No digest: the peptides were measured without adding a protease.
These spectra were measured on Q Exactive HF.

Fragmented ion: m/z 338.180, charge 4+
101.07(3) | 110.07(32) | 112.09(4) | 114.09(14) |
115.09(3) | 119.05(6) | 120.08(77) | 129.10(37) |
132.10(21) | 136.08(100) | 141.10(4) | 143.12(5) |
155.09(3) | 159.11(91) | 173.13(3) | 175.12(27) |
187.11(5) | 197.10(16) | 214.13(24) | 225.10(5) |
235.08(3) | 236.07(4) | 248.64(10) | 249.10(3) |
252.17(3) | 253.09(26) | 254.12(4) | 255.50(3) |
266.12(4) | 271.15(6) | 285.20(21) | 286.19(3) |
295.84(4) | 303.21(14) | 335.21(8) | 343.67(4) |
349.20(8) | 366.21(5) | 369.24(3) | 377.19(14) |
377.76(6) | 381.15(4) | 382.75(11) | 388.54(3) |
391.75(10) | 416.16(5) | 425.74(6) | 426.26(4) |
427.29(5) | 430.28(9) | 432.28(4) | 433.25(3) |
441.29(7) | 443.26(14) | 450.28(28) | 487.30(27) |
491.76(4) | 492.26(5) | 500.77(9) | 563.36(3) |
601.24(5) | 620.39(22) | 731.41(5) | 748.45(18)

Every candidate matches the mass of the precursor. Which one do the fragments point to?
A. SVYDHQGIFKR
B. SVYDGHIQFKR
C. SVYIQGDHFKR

Option A. b and y ions that find a matching peak: 11 for A, 8 for B and 6 for C.

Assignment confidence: secure
Peak identities: y1 175.12, y2 303.21, y3 450.28, y4 563.36, y5 620.39, y6 748.45, y7(2+) 443.26, y7(3+) 295.84, y8(2+) 500.77, y9(3+) 388.54, b2 187.11, y2-17 286.19, y3-17 433.25, y6-17 731.41, y6-17(2+) 366.21, y8-18(2+) 491.76, y8-17(2+) 492.26, a2 159.11, internal-DH-28 225.10, internal-DH 253.09, internal-HQ 266.12, internal-DHQ 381.15, internal-YDH 416.16, immonium Q 101.07, immonium H 110.07, immonium R-17 112.09, immonium F 120.08, immonium Y 136.08